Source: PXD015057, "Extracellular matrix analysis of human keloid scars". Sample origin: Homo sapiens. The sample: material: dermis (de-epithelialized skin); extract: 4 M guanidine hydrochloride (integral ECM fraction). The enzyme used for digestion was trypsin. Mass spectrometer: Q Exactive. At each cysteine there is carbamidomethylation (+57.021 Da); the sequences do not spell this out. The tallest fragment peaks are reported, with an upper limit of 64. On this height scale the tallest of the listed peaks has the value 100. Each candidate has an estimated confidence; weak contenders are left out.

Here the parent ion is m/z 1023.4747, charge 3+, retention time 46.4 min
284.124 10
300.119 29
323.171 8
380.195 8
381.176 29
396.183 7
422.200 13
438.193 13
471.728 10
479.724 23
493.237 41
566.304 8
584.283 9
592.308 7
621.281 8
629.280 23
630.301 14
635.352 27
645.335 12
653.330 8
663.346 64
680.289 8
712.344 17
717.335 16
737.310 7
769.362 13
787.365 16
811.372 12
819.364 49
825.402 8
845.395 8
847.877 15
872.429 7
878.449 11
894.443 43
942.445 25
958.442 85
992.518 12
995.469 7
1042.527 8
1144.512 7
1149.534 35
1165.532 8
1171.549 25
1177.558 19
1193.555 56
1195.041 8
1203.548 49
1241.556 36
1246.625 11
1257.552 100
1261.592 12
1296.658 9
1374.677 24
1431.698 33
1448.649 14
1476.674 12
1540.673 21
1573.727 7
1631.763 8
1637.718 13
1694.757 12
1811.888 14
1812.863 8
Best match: GLP[+15.9949]GPPGAPGPQGFQGPPGEP[+15.9949]GEP[+15.9949]GASGP[+15.9949]MGPR
Assignment confidence: 10%
Also possible: GLP[+15.9949]GPPGAPGPQGFQGPPGEP[+15.9949]GEP[+15.9949]GASGPMGP[+15.9949]R (prob. 10%); GLP[+15.9949]GPPGAPGPQGFQGPPGEP[+15.9949]GEP[+15.9949]GASGPM[+15.9949]GPR (prob. 10%)
These differ only in where the modification sits.
Marked peaks, taking the likeliest candidate: 284.124 int. PGE, 300.119 int. GEP[+15.9949], 323.171 b4-H2O, 380.195 int. PGPQ, 381.176 int. PPGE, 422.200 int. P[+15.9949]GPPG, 479.724 y10^2, 493.237 int. P[+15.9949]GPPGA, 584.283 int. PGPQGF, 592.308 b7, 629.280 y13^2, 630.301 y6, 635.352 a8, 645.335 b8-H2O, 663.346 b8, 717.335 y7, 819.364 y17^2, 845.395 y9, 847.877 y18^2, 958.442 y10, 1042.527 b12, 1144.512 y12, 1195.041 y25-NH3^2, 1203.548 y25^2, 1246.625 b14, 1257.552 y13, 1374.677 b15, 1431.698 b16, 1540.673 y16, 1637.718 y17, 1694.757 y18, 1811.888 b20